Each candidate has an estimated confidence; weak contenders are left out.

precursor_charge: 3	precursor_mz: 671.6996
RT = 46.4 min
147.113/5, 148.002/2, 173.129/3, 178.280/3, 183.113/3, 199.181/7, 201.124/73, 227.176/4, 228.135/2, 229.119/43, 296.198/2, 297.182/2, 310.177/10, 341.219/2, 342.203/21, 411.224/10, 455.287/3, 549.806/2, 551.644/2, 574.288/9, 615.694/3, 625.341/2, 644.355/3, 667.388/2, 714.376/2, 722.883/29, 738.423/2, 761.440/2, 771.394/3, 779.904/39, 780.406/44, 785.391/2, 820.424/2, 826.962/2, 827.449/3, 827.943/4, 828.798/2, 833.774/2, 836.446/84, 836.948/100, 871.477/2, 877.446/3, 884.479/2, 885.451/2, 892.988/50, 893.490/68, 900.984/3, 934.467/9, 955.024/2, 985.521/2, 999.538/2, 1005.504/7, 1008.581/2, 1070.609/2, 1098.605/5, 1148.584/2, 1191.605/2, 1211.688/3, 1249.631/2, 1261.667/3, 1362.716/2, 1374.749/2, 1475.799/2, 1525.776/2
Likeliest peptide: DLILNPRSVAGGFVYTYK (prob. 0.99)
Calculated mass: 2012.0731 Da | Share of listed intensity explained: 89% | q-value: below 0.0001
Labelled peaks: 147.113 = y1+; 310.177 = y2+; 411.224 = y3+; 574.288 = y4+; 820.424 = y6+; 877.446 = y7+; 934.467 = y8+; 1005.504 = y9+; 1191.605 = y11+; 722.883 = y13++; 779.904 = y14++; 836.446 = y15++; 892.988 = y16++; 229.119 = b2+; 342.203 = b3+; 455.287 = b4+; 1008.581 = b9+; 714.376 = y13-NH3++; 771.394 = y14-NH3++; 827.449 = y15-H2O++; 884.479 = y16-NH3++; 201.124 = a2+; 199.181 = int. LI-CO; 227.176 = int. LI; 228.135 = int. LN; 341.219 = int. ILN; 780.406 = y14++ 13C; 827.943 = y15-H2O++ 13C; 836.948 = y15++ 13C; 893.490 = y16++ 13C

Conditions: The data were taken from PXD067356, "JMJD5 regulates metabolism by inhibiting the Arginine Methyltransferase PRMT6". The study covers Homo sapiens and Mus musculus. PAC digest on HILIC beads (KingFisher) with trypsin; nanoLC on 25 cm Aurora C18 column, 70 min gradient; Orbitrap Fusion Lumos, DIA mode (45 windows). Enzyme: trypsin. Acquisition details: instrument Orbitrap Fusion Lumos, fragmentation HCD.